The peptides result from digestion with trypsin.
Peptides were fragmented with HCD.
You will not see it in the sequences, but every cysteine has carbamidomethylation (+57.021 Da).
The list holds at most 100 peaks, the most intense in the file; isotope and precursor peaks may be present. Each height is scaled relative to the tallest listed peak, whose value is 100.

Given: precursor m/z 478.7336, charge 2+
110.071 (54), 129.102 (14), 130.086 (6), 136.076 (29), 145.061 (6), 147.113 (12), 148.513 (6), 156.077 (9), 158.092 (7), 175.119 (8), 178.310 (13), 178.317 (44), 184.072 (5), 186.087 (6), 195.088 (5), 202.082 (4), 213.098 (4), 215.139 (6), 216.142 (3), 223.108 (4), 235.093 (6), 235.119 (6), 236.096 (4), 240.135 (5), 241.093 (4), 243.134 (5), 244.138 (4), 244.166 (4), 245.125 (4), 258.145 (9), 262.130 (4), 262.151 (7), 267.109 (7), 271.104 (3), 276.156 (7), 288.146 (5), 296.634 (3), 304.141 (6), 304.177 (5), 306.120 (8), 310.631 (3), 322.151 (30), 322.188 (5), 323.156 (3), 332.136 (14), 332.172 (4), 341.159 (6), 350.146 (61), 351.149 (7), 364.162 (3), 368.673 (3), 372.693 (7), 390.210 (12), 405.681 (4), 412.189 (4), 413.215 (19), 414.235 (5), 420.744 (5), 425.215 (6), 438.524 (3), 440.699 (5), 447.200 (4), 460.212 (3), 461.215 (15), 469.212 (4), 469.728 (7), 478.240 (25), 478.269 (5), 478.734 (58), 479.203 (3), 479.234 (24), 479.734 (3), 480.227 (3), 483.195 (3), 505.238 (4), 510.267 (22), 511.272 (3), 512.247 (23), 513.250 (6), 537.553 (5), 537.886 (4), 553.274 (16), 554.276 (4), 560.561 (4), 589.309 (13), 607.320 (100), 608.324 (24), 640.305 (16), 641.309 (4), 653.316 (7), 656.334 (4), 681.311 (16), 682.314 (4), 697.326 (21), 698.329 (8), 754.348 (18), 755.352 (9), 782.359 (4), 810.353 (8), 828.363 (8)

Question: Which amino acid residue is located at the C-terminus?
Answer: K, lysine.

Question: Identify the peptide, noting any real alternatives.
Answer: [Gln->pyro-Glu]-QTHPPHEK [almost certain, 99%]

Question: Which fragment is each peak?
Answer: 607.320 y5, 350.146 b3, 478.734 precursor++, 110.071 imm. H, 322.151 a3, 608.324 y5 isotope, 479.234 precursor++ isotope, 510.267 y4, 413.215 y3, 681.311 b6, 461.215 PPHE internal, 332.136 b3-H2O, 129.102 y1-H2O, 589.309 y5-H2O, 147.113 y1, 258.145 y2-H2O, 810.353 b7, 469.728 precursor-H2O++, 372.693 y6++, 276.156 y2, 653.316 a6, 267.109 HE internal, 351.149 b3 isotope, 235.119 HP internal, 130.086 y1-NH3, 341.159 b6++, 682.314 b6 isotope, 405.681 b7++, 332.172 HPP internal, 782.359 a7, 447.200 b4, 364.162 PHE internal, 323.156 a3 isotope, 479.734 precursor++ 2nd isotope, 511.272 y4 isotope